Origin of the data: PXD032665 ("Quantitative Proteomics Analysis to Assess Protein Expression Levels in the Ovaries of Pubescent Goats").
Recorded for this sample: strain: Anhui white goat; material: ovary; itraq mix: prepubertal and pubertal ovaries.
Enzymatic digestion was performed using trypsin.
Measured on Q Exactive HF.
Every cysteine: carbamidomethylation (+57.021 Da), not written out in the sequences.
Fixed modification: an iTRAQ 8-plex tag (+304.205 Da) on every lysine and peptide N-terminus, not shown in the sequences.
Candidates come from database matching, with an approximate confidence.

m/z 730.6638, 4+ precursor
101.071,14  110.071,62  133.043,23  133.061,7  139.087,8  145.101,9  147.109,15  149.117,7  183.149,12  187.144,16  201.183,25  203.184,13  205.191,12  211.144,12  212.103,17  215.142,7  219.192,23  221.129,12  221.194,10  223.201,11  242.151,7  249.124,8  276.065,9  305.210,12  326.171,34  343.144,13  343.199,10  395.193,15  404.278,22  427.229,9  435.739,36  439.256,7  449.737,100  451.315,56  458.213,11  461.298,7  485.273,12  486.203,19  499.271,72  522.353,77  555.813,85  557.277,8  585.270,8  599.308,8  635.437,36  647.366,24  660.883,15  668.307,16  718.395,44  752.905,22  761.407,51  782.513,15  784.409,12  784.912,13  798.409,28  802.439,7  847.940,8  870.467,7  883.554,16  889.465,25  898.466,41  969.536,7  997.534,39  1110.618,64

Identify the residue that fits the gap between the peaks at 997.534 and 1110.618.
Gap of 113.084 observed, consistent with residue mass 113.084 for leucine or isoleucine (L/I).

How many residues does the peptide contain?
The peptide has 21 residues.

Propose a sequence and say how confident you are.
1) VGADNHVLPLDCVTLQTFLAK [90%]

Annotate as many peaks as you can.
449.737 b(6)++; 555.813 b(8)++; 522.353 y(2)+; 499.271 b(7)++; 1110.618 b(8)+; 110.071 imm(H); 451.315 y(1)+; 761.407 b(5)+; 718.395 b(11)++; 898.466 b(6)+; 997.534 b(7)+; 635.437 y(3)+; 326.171 int PLD; 798.409 b(12)++; 889.465 b(14)-H2O++; 647.366 b(4)+; 133.043 imm(C(cam)); 404.278 b(1)+; 486.203 int PLDC; 883.554 y(5)+; 660.883 b(10)++; 782.513 y(4)+; 101.071 imm(Q); 183.149 int LP-CO; 305.210 intact tag; 221.129 int TF-CO; 211.144 int LP; 343.199 int TLQ; 276.065 int DC; 585.270 int PLDCV; 847.940 b(13)++; 249.124 int TF; 242.151 int LQ; 870.467 a(6)+; 439.256 int LPLD; 969.536 a(7)+; 461.298 b(2)+

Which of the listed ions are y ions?
y1, y2, y3, y4 and y5.

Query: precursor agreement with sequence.
Error +3.8 ppm vs. calculated m/z 730.6610.

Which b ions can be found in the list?
b1, b2, b4, b5, b6, b7, b8, b10, b11, b12 and b13.